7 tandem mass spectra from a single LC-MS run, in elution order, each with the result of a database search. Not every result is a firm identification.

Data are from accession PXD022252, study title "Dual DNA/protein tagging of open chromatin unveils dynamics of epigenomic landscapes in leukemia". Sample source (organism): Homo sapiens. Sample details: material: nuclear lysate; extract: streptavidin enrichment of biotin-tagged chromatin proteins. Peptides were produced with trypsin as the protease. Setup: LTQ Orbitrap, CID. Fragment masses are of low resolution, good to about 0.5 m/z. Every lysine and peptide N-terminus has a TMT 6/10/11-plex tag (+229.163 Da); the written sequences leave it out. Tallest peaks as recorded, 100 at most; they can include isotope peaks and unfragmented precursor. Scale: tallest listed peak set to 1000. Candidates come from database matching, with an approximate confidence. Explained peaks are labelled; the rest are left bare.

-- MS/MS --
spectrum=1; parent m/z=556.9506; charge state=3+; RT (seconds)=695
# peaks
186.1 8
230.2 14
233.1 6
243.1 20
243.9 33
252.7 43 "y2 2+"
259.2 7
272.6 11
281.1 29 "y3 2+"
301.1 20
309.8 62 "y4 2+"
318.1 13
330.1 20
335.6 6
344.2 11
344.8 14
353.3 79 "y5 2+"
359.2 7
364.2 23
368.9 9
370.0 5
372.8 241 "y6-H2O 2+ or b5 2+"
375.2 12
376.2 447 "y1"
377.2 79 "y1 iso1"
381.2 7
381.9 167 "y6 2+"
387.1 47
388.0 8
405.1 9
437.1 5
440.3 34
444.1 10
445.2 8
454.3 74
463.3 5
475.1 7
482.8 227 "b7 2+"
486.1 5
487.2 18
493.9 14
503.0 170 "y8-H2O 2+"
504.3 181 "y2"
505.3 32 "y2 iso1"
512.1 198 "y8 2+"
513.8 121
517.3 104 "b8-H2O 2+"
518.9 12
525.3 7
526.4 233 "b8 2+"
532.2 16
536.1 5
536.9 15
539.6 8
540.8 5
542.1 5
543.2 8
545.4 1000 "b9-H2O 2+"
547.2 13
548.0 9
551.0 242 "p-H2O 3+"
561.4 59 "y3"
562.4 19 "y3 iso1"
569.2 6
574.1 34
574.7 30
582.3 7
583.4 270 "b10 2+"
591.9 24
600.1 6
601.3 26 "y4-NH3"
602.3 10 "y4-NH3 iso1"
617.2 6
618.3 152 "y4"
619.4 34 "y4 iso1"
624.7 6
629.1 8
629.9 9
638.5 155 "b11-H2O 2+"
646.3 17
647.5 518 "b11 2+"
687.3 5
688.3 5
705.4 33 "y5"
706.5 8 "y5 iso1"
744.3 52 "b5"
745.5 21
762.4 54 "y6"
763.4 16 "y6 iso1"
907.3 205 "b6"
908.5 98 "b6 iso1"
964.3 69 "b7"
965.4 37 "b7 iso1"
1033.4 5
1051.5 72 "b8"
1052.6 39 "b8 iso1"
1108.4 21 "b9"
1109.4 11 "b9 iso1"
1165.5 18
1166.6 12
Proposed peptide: NMGDPYGSGGQK [confident]
Organism: Homo sapiens

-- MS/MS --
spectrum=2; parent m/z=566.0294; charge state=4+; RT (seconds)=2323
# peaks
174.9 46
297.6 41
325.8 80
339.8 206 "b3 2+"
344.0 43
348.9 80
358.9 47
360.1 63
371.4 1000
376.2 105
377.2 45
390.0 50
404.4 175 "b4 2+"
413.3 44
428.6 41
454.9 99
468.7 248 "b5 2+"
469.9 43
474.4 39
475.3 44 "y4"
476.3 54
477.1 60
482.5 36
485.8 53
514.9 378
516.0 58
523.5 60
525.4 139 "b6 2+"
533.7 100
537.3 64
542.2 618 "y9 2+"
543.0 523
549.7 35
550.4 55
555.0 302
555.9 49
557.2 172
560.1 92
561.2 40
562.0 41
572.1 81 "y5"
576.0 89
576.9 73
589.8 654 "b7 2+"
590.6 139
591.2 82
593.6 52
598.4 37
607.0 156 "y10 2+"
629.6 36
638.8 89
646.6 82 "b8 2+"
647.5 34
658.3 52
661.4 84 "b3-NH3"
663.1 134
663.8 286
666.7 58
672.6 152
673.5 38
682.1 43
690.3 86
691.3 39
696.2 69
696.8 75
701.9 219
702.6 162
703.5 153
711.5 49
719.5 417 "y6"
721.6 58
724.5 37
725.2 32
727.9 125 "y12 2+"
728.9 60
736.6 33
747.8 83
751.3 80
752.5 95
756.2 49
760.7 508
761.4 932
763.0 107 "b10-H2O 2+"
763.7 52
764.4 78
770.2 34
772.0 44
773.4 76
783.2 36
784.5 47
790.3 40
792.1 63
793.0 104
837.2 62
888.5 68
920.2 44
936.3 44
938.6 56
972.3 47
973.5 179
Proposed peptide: RYEEELEINDFPQTAR, carrying a sodium ion in place of a proton (+21.982 Da) at an undetermined site [probable]
Organism: Homo sapiens

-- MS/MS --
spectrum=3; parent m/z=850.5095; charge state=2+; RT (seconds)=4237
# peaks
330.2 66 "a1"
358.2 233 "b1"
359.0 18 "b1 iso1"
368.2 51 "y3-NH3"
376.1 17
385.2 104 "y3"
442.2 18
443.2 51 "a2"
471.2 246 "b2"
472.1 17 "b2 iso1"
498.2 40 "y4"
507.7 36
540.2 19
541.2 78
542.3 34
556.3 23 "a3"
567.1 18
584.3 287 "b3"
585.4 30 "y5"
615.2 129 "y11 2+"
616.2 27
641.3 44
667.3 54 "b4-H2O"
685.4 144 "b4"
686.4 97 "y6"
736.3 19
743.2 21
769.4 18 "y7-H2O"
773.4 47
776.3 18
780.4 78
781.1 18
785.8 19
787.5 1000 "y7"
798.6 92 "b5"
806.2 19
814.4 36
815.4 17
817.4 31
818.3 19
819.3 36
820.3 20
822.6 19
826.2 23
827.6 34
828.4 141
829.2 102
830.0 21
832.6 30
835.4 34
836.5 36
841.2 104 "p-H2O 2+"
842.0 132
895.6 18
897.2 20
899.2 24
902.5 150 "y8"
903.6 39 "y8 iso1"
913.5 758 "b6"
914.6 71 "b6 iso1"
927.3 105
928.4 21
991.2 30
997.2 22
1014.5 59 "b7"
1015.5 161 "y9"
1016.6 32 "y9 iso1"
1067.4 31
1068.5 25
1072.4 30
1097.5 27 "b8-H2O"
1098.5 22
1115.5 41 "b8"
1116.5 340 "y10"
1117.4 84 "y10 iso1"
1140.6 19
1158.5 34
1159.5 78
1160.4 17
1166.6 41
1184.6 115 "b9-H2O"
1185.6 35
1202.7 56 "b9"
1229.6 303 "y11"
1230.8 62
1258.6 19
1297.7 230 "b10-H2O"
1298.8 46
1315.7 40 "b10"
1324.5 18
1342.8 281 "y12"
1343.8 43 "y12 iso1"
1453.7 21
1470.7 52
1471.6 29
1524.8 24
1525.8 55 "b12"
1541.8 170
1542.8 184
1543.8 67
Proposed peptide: QLLTLDTTSIPLR [confident]
Organism: Homo sapiens

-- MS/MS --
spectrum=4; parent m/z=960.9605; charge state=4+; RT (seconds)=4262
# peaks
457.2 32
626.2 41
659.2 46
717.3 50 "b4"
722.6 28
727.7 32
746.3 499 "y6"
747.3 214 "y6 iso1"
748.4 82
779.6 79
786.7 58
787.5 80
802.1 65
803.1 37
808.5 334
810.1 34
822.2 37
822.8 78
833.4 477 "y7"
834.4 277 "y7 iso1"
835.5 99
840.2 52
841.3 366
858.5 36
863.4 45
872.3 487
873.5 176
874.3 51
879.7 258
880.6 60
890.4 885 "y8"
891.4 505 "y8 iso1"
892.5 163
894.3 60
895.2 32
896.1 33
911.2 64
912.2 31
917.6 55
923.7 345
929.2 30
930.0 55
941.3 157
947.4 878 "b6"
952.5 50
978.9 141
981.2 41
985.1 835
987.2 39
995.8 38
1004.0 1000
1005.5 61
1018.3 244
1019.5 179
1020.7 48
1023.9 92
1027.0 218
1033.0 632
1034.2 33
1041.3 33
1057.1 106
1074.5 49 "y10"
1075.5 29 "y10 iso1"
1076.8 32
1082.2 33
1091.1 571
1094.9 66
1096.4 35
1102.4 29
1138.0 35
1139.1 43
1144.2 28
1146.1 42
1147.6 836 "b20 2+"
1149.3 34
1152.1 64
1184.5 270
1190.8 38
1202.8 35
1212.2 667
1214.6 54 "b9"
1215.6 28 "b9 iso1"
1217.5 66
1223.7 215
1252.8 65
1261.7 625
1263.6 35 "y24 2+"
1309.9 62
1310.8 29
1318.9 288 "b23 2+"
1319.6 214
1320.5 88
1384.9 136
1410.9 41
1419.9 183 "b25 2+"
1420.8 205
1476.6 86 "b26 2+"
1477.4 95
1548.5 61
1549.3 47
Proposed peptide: EMQVTEAPVTQEAVN[Deamidated]GHGALEVDMALGSPEMDVR [likely]; alternatively EMQVTEAPVTQ[Deamidated]EAVNGHGALEVDMALGSPEMDVR [unlikely]
Positional isomers that this scan does not fully resolve.
Organism: Homo sapiens

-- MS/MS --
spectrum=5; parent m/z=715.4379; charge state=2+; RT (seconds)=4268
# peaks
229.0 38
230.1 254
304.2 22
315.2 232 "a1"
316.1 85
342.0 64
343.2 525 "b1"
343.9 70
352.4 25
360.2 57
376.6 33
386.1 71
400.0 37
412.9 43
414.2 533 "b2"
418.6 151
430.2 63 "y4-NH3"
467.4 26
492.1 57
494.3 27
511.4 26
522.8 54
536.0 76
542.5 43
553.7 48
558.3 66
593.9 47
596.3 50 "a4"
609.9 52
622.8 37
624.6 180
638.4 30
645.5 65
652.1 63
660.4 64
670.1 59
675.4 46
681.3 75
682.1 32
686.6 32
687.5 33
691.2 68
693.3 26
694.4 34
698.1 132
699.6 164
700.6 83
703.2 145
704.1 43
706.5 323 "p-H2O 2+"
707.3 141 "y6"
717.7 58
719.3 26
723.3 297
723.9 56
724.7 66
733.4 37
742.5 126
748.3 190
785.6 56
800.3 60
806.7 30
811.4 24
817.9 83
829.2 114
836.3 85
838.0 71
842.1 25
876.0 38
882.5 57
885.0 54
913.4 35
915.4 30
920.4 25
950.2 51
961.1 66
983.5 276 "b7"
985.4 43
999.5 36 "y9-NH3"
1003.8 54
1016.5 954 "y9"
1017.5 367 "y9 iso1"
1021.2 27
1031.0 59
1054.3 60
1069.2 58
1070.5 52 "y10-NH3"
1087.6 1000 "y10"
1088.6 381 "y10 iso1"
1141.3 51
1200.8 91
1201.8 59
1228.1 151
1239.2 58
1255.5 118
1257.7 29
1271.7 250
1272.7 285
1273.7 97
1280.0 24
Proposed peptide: IAPIVIFASNR [confident]
Organism: Homo sapiens

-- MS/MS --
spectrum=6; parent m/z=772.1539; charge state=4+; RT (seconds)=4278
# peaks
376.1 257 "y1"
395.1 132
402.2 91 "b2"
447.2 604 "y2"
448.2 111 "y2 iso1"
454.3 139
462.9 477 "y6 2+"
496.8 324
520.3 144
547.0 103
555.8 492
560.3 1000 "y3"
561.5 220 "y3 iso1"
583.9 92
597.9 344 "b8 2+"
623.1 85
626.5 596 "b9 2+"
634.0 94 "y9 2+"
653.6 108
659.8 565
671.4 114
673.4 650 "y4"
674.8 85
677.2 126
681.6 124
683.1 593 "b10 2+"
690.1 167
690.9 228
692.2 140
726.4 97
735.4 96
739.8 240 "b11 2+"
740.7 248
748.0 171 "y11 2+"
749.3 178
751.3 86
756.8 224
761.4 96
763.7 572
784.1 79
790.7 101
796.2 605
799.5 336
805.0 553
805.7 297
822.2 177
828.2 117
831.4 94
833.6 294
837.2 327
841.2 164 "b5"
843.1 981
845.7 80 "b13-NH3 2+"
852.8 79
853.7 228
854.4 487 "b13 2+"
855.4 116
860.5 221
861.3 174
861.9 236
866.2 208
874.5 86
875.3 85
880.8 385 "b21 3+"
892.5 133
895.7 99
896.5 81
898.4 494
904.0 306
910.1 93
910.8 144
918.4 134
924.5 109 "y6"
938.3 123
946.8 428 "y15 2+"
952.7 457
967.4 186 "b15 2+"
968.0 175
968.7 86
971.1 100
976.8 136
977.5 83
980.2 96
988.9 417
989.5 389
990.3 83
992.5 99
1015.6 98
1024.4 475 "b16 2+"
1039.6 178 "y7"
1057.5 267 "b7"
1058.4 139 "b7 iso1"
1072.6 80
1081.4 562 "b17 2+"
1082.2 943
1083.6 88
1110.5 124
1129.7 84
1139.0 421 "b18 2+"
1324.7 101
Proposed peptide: GDFYESEHGINIDLNIN[Deamidated]NHLIAK [likely]; alternatively GDFYESEHGINIDLN[Deamidated]INNHLIAK [unlikely]; alternatively GDFYESEHGINIDLNINN[Deamidated]HLIAK [unlikely]
Positional isomers that this scan does not fully resolve.
Organism: Homo sapiens

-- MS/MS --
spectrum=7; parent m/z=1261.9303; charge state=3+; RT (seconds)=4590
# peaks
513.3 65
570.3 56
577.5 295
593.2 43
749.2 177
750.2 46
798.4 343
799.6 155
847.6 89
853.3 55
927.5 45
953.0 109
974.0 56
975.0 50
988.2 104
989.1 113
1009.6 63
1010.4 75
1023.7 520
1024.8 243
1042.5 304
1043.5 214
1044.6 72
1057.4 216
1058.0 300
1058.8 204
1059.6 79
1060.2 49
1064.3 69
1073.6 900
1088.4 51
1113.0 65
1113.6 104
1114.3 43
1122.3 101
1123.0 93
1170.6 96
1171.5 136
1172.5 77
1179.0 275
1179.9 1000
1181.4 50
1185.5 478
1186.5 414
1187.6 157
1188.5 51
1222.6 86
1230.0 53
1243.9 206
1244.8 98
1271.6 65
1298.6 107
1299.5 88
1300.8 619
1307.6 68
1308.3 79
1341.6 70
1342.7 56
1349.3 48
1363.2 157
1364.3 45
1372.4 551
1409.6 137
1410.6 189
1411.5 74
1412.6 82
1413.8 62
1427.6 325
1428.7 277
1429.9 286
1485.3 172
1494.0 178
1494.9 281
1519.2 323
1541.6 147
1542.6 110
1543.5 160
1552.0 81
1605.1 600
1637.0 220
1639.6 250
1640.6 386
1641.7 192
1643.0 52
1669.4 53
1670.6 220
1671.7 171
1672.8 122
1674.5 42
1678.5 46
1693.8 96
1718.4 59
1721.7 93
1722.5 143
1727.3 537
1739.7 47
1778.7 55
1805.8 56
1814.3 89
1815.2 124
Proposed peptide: no peptide assigned